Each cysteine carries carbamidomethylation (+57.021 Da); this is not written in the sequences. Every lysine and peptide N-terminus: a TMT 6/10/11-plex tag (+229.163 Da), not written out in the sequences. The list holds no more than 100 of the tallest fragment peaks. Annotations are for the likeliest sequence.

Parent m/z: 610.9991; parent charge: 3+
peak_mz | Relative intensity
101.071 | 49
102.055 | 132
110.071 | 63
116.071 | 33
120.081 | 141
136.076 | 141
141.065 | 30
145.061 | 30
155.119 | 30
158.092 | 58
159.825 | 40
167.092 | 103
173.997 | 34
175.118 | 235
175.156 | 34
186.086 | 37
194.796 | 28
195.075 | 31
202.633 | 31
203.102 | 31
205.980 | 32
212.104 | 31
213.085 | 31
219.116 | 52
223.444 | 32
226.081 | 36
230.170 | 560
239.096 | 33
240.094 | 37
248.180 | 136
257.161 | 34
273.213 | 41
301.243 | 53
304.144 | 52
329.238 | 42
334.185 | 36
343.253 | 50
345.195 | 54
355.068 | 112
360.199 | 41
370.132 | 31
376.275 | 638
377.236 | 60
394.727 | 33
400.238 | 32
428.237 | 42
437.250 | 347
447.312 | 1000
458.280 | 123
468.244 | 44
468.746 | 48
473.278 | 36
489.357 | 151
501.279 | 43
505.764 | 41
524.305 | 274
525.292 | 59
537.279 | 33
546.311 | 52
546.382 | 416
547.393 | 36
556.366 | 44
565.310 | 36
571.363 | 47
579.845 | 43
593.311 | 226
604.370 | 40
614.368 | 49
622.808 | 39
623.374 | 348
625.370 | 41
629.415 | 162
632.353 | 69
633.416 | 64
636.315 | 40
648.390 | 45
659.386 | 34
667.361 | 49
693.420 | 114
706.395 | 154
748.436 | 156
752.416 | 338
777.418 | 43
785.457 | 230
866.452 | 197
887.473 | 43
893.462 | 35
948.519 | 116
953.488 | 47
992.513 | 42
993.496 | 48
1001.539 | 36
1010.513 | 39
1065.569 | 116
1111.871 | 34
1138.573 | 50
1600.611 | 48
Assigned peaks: y(1) = 376.275 | y(2) = 447.312 | y(3) = 546.382 | y(4) = 693.420 | b(1) = 377.236 | b(2) = 524.305 | b(3) = 623.374 | b(4) = 752.416 | b(5) = 866.452 | b(6) = 953.488 | b(7) = 1010.513 | b(8) = 1138.573 | y(4)-64 = 629.415 | b(7)-18 = 992.513 | b(7)-17 = 993.496 | int SG = 145.061 | int GQ-28 = 158.092 | int GQ = 186.086 | Imm-Q = 101.071 | Imm-E = 102.055 | Imm-F = 120.081 | whole tag = 230.170
Rank 1: FFVENSGQM[+15.9949]VAK
Certainty: secure, 99%
Also possible: none
Molecular formula: C77[13C]8H133N17[15N]2O23S; Theoretical neutral mass: 1829.9752 Da; Precursor mass error: +0.2 ppm; Explained intensity: 50%; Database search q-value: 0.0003; Taxon: Qipengyuania flava; Precursor neutral mass: 1829.975 Da

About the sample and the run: Species of origin: Qipengyuania flava. Recorded for this sample: strain: 21-3; genome: CP032228; material: cells; genotype: wild type; medium: 2216E marine broth in artificial seawater. The sample was digested using trypsin. How were the spectra acquired? On Q Exactive Plus, using HCD.